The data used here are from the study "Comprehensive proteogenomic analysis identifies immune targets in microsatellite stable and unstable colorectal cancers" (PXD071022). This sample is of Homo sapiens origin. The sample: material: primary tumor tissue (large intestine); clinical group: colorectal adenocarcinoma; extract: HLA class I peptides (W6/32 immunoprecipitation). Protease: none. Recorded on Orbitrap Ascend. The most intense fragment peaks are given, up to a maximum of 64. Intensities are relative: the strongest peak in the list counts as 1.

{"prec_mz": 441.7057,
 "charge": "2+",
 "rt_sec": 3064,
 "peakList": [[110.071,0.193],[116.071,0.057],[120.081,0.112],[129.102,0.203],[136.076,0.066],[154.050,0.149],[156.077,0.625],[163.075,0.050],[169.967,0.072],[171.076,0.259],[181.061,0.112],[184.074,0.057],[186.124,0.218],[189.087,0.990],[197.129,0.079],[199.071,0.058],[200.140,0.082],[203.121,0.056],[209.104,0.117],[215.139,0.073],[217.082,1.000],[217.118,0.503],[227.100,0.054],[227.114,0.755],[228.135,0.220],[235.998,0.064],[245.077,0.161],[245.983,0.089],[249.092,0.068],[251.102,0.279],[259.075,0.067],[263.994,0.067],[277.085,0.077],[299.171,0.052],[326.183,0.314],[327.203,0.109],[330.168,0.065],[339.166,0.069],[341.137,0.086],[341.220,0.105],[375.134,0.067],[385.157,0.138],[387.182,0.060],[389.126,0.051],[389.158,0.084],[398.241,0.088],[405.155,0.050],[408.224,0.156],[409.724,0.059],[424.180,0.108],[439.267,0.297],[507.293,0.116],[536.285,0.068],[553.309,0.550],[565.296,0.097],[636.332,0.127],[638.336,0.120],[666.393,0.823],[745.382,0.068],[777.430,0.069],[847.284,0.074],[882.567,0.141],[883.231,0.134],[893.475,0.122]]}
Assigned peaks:
  408.22 y4
  507.29 y5 +V
  638.34 y6 +M
  245.08 b2 +DE
  217.08 a2
  120.08 immonium F
First choice: DEMVGKGF - good, 90%
Modified residues: none; Calculated monoisotopic mass: 881.3953 Da; Error: +1.7 ppm; Explained intensity: 14%; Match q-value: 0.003; Residues the ladder does not order: D1-E2, G5-F8